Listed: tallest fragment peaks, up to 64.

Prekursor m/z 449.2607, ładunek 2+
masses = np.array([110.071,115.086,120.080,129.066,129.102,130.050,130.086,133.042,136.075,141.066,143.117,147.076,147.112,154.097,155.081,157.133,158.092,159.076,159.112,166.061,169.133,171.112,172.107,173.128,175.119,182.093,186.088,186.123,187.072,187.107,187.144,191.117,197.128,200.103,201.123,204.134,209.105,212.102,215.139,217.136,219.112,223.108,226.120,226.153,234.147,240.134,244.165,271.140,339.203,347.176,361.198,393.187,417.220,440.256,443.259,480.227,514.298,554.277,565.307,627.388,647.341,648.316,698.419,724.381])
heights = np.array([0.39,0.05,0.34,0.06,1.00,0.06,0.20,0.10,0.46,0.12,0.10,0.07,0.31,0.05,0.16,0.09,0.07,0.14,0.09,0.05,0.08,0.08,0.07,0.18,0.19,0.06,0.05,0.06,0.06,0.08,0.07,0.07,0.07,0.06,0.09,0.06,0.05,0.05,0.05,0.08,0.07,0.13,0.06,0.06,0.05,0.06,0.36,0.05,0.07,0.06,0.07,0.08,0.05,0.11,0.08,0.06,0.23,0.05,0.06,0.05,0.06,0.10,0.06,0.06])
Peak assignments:
- y1-18, 129.102
- y1-17, 130.086
- y1, 147.112
- a2, 172.107
- b2-18, 182.093
- b2, 200.103
- int(GAP), 226.120
- y2-18, 226.153
- y2, 244.165
- b3, 271.140
- prec-18^2, 440.256
- y5, 443.259
- y6, 514.298
- b7-18, 565.307
- y7, 627.388
- y8, 698.419
Candidate: QAAIAAGAPK (prob. 0.99)
Error: -1.2 ppm
Share of listed intensity explained: 37%
Precursor neutral mass: 896.507 Da
Termini: one end was not made by the enzyme

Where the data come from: The sample: organism: human gut metagenome; material: feces (ex vivo cultured gut microbiota). Proteins were digested with trypsin. MS/MS on Orbitrap Exploris 480, fragmentation by HCD.